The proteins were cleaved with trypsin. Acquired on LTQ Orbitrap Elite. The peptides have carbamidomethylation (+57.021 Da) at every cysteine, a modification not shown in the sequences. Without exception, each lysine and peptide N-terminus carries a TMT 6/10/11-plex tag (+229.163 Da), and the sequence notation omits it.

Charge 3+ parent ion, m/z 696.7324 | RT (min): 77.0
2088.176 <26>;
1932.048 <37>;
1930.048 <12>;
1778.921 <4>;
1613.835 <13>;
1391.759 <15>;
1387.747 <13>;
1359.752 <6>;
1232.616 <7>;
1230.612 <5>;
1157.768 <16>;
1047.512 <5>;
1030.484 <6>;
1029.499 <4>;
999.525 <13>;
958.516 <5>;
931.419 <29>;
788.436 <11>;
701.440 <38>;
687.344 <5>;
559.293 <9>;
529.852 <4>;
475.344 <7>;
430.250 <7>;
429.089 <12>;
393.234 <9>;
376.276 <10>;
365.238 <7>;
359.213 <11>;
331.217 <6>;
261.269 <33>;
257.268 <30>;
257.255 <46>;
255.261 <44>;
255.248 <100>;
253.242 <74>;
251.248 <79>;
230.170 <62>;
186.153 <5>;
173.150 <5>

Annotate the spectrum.
y1 +K: 376.28
y2 +V: 475.34
y4 +PE: 701.44
y5++ +K: 529.85
y6 +V: 1157.77
b1 +E: 359.21
b2 +A: 430.25
b3 +E: 559.29
b4 +Q: 687.34
b6 +ED: 931.42
b7 +V: 1030.48
b8 +K: 1387.75
b10 +PE: 1613.84
a1: 331.22
a8: 1359.75
precursor: 2088.18
whole tag: 230.17

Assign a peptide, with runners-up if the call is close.
- EAEQEDVKPEVK [0.99]

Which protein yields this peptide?
Eukaryotic translation initiation factor 4 gamma, 1a (A0A3Q2GB81), residues 389 to 400 (shared; other genes: 3).